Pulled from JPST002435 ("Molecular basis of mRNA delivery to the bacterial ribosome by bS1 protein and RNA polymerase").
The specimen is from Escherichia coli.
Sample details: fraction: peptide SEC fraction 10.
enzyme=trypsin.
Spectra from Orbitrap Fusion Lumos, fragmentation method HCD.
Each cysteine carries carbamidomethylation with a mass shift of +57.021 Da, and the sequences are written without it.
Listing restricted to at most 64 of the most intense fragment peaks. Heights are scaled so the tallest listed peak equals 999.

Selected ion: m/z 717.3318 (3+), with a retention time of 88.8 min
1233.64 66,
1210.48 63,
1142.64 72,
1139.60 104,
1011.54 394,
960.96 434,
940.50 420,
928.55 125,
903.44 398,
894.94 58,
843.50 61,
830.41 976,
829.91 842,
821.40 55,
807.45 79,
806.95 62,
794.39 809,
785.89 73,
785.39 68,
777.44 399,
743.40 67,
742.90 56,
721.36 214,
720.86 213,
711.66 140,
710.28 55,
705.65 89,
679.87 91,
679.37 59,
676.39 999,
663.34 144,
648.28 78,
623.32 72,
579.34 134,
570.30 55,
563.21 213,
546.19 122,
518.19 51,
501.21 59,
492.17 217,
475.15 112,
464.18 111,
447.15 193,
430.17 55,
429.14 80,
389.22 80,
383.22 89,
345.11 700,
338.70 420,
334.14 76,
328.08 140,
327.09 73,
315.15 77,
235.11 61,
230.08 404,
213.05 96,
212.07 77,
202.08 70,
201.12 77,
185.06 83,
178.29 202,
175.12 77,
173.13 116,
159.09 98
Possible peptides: {"DNDFAFDWQAYTPPVAHR": "99%"}
Modified residues: none
Elemental formula: C99H132N26O29
Intensity explained: 85%
Bond coverage: 14 of 17
From protein: Methionine synthase (metH, P13009)
Location: 911-928
Species: Escherichia coli
Measured neutral mass: 2148.974 Da
Fragment ions:
1233.64 66 [?],
1210.48 63 [b10],
1142.64 72 [?],
1139.60 104 [y10],
1011.54 394 [y9],
960.96 434 [y16²⁺],
940.50 420 [y8],
928.55 125 [?],
903.44 398 [y15²⁺],
894.94 58 [?],
843.50 61 [?],
830.41 976 [y14²⁺+i],
829.91 842 [y14²⁺],
821.40 55 [y14-NH3²⁺],
807.45 79 [?],
806.95 62 [?],
794.39 809 [y13²⁺],
785.89 73 [y13-H2O²⁺+i],
785.39 68 [y13-H2O²⁺],
777.44 399 [y7],
743.40 67 [?],
742.90 56 [?],
721.36 214 [y12²⁺+i],
720.86 213 [y12²⁺],
711.66 140 [prec-NH3³⁺],
710.28 55 [b6],
705.65 89 [?],
679.87 91 [?],
679.37 59 [?],
676.39 999 [y6],
663.34 144 [y11²⁺],
648.28 78 [?],
623.32 72 [?],
579.34 134 [y5],
570.30 55 [y10²⁺],
563.21 213 [b5],
546.19 122 [b5-NH3],
518.19 51 [?],
501.21 59 [int DWQA],
492.17 217 [b4],
475.15 112 [b4-NH3],
464.18 111 [a4],
447.15 193 [?],
430.17 55 [int DWQ],
429.14 80 [?],
389.22 80 [y7²⁺],
383.22 89 [y3],
345.11 700 [b3],
338.70 420 [y6²⁺],
334.14 76 [int DFA],
328.08 140 [b3-NH3],
327.09 73 [b3-H2O],
315.15 77 [int WQ],
235.11 61 [int AY],
230.08 404 [b2],
213.05 96 [b2-NH3],
212.07 77 [b2-H2O],
202.08 70 [a2],
201.12 77 [?],
185.06 83 [?],
178.29 202 [?],
175.12 77 [y1],
173.13 116 [?],
159.09 98 [immonium W]